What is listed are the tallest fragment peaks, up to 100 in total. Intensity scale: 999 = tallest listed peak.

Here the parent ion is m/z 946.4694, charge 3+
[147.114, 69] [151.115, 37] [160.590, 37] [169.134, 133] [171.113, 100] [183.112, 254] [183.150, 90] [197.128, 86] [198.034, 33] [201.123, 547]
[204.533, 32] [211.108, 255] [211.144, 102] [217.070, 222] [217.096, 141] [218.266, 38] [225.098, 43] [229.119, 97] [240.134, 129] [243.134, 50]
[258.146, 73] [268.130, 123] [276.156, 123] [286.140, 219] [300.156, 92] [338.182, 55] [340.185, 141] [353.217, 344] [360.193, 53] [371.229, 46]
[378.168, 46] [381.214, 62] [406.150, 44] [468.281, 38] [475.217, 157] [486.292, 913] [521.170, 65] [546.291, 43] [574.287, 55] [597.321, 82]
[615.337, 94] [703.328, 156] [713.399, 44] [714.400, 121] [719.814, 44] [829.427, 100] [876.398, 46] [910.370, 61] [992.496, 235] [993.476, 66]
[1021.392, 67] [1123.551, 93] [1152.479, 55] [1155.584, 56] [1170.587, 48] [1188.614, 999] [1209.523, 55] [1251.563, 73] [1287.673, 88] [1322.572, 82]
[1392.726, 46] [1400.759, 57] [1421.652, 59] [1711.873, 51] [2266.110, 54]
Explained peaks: y10 1188.614, y4 486.292, a2 201.123, b2-18 211.108, y8 992.496, b3 286.140, int. PVYD 475.217, int. PVYDVE 703.328, int. EPL 340.185, int. VP-28 169.134, b3-18 268.130, y2 276.156, y6 714.400, int. PL 211.144, int. GI 171.113, y7 829.427, b2 229.119, y5 615.337, int. GIE 300.156, int. PL-28 183.150, y11 1287.673, int. VP 197.128, y5-18 597.321, a3 258.146, y1 147.114, b4-18 381.214, y12 1400.759, y19(2+) 1155.584, int. PVYDV 574.287, int. SHL 338.182, int. PVY 360.193, int. IE 243.134, y10-18 1170.587, y3-18 371.229, int. VYD 378.168, int. SH 225.098, y9(2+) 546.291, y4-18 468.281
Candidate: EVGIEFM[Oxidation]DLYSHLVPVYDVEPLEK
Assignment confidence: 0.99
Close rivals: none found
Mods: oxidation on M7 | Formula: C131H197N27O41S | Error: -0.6 ppm | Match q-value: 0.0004 | From protein: Pre-mRNA-processing-splicing factor 8 (PRPF8, Q6P2Q9) | Residues: 893-916 | Organism: Homo sapiens

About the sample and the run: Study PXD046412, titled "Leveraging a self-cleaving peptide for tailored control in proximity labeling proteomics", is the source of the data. Sample from Homo sapiens. Sample conditions: material: cells; extract: streptavidin pull-down of biotinylated proteins. Proteins were proteolysed with trypsin. Instrument of acquisition: Q Exactive HF. Multiply charged fragments may be listed at their singly charged m/z, since the data were charge-deconvoluted.